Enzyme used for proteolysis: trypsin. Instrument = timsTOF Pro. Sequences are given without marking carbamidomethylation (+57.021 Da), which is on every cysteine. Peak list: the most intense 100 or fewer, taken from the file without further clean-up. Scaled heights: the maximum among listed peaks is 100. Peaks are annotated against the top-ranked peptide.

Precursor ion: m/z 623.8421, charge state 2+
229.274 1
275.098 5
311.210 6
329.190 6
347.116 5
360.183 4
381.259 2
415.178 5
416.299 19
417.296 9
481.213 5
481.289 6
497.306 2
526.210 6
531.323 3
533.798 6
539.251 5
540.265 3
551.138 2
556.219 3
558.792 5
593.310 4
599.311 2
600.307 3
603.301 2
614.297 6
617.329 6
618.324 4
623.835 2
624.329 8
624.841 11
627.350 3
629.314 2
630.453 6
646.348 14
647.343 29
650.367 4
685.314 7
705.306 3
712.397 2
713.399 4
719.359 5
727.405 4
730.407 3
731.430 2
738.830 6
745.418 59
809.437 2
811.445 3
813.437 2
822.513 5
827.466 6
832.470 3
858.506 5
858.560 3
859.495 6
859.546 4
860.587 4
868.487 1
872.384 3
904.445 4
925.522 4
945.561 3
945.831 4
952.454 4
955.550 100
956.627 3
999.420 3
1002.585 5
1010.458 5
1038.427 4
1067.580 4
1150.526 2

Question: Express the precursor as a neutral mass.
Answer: The expression (m/z − 1.00728) × 2 evaluates to 1245.670 Da.

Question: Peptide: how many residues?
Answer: Peptide length = 10 residues.

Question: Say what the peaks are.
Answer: 416.299 y3 | 531.323 y4 | 646.348 y5 | 745.418 y6 | 858.506 y7 | 955.550 y8 | 629.314 y5-NH3 | 727.405 y6-H2O | 533.798 y9-NH3++ | 275.098 b2-NH3 | 540.265 int. PIVDD

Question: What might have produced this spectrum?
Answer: YQPIVDDLRK
Probability correct: 99%

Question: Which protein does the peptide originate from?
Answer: Keratin 18b (LOC116067747, A0A8C9WYQ6, Sander lucioperca), residues 145 to 154.

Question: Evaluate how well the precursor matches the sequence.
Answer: The calculated value is m/z 623.8431, and the resulting error is -1.7 ppm.

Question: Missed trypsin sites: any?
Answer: Total missed: 1 (after R9).